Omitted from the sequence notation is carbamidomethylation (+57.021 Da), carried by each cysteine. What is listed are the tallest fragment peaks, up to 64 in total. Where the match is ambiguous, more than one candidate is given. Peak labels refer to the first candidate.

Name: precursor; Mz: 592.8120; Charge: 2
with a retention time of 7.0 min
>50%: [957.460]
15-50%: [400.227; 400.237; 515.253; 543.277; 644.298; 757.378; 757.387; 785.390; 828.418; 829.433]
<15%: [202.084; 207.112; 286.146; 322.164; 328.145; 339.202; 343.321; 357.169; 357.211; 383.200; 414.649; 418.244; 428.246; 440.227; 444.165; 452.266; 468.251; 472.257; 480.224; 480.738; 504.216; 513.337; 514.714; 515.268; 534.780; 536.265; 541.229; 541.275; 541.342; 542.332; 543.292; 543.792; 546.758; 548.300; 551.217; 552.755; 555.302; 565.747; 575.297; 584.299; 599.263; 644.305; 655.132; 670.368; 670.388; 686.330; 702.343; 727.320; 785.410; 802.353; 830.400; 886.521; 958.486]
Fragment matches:
y2-17 286.146
b3-18 339.202
b3 357.211
y3-17 383.200
y3 400.227
b4 428.246
a5 513.337
y4 515.253
b5 541.342
y9^2 543.277
precursor-17^2 584.299
y5 644.298
b6 670.368
y6 757.387
b7 785.410
y7 828.418
y8 957.460
Peptide: VKEAIEDPQR
Certainty: medium, 70%
Competing matches: VKEALEDPQR, very low, 30%

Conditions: Source species: Caulobacter vibrioides. Recorded for this sample: material: whole cells (total protein fraction). Digested with trypsin. Acquired on timsTOF Pro.